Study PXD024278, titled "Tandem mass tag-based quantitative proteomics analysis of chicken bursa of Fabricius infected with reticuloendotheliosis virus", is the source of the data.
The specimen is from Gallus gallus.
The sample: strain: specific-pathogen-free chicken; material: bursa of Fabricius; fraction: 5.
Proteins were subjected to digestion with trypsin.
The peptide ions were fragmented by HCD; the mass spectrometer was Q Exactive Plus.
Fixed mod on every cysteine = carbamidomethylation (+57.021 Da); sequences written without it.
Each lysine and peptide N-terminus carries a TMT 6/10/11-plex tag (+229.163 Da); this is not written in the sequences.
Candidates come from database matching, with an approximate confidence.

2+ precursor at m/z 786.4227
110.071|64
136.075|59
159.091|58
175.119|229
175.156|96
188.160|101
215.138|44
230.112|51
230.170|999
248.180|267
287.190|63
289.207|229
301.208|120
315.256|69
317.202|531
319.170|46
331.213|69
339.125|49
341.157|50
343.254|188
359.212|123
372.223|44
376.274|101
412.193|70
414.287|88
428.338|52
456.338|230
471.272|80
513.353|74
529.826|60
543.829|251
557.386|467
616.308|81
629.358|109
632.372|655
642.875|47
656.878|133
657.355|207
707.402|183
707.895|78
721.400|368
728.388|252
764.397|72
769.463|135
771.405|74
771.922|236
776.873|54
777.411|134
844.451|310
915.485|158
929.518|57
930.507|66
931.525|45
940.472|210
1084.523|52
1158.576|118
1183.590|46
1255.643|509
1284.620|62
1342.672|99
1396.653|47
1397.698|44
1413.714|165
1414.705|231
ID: SPGWAPN[Deamidated]GSVTLR [0.99]
Formula: C67[13C]4H111N18[15N]O21 | Bond coverage: 9 of 12 | Source protein: Rho GTPase-activating protein 24 (ARHGAP24, A0A8V0XM50) | Location: 588-600 | Taxon: Gallus gallus | Observed mass: 1570.831 Da | Residues whose order the peaks leave open: P6-N7, G8-S9, T11-L12
Fragment ions: 159.091 [imm. W], 175.119 [y1], 230.170 [tag ion], 289.207 [a1], 317.202 [b1], 341.157 [int(PGW)], 372.223 [y3-NH3], 471.272 [b3], 629.358 [a4], 632.372 [y6], 657.355 [b4], 728.388 [b5], 777.411 [prec-H2O 2+], 844.451 [y8], 915.485 [y9], 940.472 [b7], 1084.523 [b9], 1158.576 [y11], 1183.590 [b10], 1255.643 [y12]